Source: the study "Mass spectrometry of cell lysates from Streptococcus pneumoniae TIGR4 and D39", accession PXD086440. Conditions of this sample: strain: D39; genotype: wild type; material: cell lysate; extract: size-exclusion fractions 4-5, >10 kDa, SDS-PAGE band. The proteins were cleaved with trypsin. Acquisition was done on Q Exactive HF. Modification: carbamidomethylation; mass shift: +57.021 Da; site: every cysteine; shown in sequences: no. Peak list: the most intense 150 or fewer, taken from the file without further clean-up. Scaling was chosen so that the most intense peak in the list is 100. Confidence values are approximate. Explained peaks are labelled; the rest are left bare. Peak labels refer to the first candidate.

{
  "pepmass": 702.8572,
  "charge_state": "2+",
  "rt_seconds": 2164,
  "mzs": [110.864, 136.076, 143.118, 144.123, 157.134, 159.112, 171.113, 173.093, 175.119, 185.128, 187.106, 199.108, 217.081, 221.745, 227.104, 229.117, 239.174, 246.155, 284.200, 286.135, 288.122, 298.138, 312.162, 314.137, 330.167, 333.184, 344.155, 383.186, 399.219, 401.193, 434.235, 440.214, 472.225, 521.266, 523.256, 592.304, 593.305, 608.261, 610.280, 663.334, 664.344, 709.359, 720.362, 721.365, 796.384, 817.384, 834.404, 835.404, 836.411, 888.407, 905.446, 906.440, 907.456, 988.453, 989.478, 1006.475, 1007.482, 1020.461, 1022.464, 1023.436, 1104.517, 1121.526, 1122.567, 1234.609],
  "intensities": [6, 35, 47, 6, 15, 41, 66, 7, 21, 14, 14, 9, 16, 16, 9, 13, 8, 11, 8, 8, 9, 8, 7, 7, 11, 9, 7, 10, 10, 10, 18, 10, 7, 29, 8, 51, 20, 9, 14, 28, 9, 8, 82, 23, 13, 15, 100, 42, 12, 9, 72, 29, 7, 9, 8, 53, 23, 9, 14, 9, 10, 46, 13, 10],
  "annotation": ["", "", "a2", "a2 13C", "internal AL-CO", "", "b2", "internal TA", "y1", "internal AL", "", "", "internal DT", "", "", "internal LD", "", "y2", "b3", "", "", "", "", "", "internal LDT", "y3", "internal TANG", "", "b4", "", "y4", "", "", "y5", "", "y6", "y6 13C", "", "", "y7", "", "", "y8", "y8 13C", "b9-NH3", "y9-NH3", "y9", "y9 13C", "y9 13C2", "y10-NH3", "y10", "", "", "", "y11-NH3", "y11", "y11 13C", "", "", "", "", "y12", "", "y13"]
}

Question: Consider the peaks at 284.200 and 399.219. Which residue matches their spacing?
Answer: Taking the difference yields 115.019, in agreement with aspartate (D), residue mass 115.027.

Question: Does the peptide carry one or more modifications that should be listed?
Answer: No modifications to list.

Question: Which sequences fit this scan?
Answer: VALDTANGAASTSAR
Assignment confidence: 99%
Could also be: nothing close

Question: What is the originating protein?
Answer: Phosphoglucosamine mutase (glmM, Q04JI8, Streptococcus pneumoniae), residues 176 to 190.